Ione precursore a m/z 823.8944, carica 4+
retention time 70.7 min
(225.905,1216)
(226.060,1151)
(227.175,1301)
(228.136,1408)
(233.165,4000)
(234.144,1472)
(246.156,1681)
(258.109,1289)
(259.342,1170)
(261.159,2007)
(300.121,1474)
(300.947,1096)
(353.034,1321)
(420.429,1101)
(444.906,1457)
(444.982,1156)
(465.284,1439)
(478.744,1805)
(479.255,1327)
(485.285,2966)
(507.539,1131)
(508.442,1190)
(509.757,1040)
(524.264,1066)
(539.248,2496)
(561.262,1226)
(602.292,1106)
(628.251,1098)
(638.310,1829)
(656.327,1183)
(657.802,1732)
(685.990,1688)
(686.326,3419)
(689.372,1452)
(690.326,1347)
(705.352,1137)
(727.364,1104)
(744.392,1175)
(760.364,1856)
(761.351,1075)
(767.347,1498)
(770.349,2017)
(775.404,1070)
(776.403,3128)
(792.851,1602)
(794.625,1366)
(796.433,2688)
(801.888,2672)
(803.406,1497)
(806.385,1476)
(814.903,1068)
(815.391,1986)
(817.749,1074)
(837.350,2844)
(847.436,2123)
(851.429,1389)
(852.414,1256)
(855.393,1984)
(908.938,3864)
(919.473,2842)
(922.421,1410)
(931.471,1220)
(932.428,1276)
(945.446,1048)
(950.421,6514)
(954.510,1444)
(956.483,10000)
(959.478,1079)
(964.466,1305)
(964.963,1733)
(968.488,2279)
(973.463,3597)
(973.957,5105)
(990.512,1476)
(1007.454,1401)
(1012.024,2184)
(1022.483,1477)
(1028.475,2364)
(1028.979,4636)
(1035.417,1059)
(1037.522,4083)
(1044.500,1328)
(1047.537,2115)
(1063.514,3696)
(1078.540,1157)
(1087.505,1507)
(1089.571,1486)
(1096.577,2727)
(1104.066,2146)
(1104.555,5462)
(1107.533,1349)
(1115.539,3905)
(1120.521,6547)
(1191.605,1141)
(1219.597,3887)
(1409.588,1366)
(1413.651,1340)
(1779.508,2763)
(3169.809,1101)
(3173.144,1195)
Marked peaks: b10 1120.521, b8 950.421, y16(2+) M+1 973.957, y17-NH3(2+) 1028.979, y19(2+) 1115.539, b11 1219.597, y15(2+) 908.938, b9 1063.514, y16(2+) 973.463, b7 837.350, y9 1096.577, y13(2+) 801.888, y17-H2O(2+) 1028.475, y8 968.488, y7 855.393, y16-NH3(2+) 964.963, y14(2+) 851.429, y16-H2O(2+) 964.466, b8-H2O 932.428, y12(2+) 744.392, a11 1191.605
Candidate: SDYDREALLGVQEDVDEYVKLGHEEQQK
Posterior probability: 90%
PTMs: none
Formula: C141H218N38O53
Calculated mass: 3291.5531 Da
Explained intensity: 32%
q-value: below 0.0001
Taxon: Homo sapiens
Residues the ladder does not order: S1-A7, E17-V19, G22-K28

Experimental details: The sample comes from Homo sapiens. Sample conditions: strain: HEK293; material: cell lysate; extract: GFP-Trap affinity pull-down. Peptides were produced with trypsin as the protease. MS instrument: Q Exactive HF-X | fragmentation: HCD.